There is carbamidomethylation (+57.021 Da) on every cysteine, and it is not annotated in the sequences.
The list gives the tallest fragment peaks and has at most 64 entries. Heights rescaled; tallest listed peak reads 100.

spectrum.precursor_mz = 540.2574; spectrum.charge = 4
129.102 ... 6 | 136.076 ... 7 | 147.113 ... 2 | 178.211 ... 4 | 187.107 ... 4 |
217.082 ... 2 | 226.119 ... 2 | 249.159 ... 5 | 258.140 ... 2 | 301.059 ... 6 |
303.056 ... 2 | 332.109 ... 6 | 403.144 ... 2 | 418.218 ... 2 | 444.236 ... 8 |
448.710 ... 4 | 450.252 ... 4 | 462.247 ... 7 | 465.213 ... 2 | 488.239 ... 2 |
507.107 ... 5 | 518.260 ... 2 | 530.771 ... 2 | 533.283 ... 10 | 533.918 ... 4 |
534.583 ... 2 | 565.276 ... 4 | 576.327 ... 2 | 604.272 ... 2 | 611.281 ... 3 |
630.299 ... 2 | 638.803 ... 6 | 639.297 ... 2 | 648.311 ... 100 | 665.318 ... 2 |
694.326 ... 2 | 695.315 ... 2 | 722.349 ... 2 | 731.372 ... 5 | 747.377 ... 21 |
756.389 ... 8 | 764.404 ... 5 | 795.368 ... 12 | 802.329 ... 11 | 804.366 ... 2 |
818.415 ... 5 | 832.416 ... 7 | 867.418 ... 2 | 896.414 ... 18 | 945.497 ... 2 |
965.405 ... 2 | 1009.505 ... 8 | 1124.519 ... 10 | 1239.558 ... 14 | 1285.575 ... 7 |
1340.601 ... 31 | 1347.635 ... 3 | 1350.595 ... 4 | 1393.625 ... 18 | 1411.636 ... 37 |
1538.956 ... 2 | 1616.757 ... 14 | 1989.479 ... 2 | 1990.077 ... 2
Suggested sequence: RFGTADVATDDLTTEDM(+15.99)RK
Confidence: 0.99
PTMs: oxidation on M17
Elemental formula: C88H144N26O35S
Precursor error: -0.1 ppm
Matched intensity: 74%
Bond coverage: 14 of 18
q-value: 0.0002
Order not fixed by the main ion series: R1-T4, M17-R18
Interpreted peaks: 147.11 -> y(1), 450.25 -> y(3), 565.28 -> y(4), 694.33 -> y(5), 795.37 -> y(6), 896.41 -> y(7), 448.71 -> y(7)^2, 1009.51 -> y(8), 1124.52 -> y(9), 1239.56 -> y(10), 1340.60 -> y(11), 1411.64 -> y(12), 462.25 -> b(4), 533.28 -> b(5), 648.31 -> b(6), 747.38 -> b(7), 818.42 -> b(8), 129.10 -> y(1)-H2O, 731.37 -> y(6)-CH4SO, 832.42 -> y(7)-CH4SO, 945.50 -> y(8)-CH4SO, 611.28 -> y(10)-H2O^2, 1347.64 -> y(12)-CH4SO, 1393.63 -> y(12)-H2O, 804.37 -> y(14)-H2O^2, 444.24 -> b(4)-H2O, 258.14 -> b(5)-H2O^2, 630.30 -> b(6)-H2O, 217.08 -> internal TD, 332.11 -> internal TDD, 403.14 -> internal ATDD

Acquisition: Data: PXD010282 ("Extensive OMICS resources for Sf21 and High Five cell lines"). The study covers Spodoptera frugiperda and Trichoplusia ni. Recorded for this sample: strain: High Five; material: cells; extract: tryptic peptides, high pH reversed-phase prefractionated; method: MaxQuant Andromeda peak list, HCD FTMS. Protease used: trypsin. Peaks come from MaxQuant's processed lists, in which most multiply charged fragments are given as 1+.